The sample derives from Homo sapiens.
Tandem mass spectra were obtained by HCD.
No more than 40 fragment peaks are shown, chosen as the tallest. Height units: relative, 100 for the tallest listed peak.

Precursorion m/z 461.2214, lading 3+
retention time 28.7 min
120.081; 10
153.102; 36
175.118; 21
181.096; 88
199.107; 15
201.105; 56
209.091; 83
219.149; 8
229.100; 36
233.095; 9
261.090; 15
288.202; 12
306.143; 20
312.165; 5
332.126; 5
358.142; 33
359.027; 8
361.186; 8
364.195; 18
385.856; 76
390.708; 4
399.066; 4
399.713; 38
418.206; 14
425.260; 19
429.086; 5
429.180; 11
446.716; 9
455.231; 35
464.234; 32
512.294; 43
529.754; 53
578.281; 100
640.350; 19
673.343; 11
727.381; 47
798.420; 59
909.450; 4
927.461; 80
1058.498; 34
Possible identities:
1) EPPMEASQSHLR	99%
PTMs: none
Monoisotopic mass: 1380.6456 Da
Source protein: Eukaryotic translation initiation factor 4E-binding protein 1 (EIF4EBP1, Q13541)
Residues: 88-99
Order not shown by the fragments: none
Ions assigned:
175.118,y1
199.107,a2
201.105,int PM-CO
209.091,b2-H2O
229.100,int PM
233.095,int ME-CO
261.090,int ME
288.202,y2
306.143,b3-H2O
312.165,y5-NH3²⁺
332.126,int MEA
358.142,int PME
364.195,y6²⁺
385.856,y10³⁺
390.708,y7-H2O²⁺
399.713,y7²⁺
418.206,y11³⁺
425.260,y3
429.180,int PMEA
455.231,y8-H2O²⁺
464.234,y8²⁺
512.294,y4
529.754,y9²⁺
578.281,y10²⁺
640.350,y5
727.381,y6
798.420,y7
909.450,y8-H2O
927.461,y8
1058.498,y9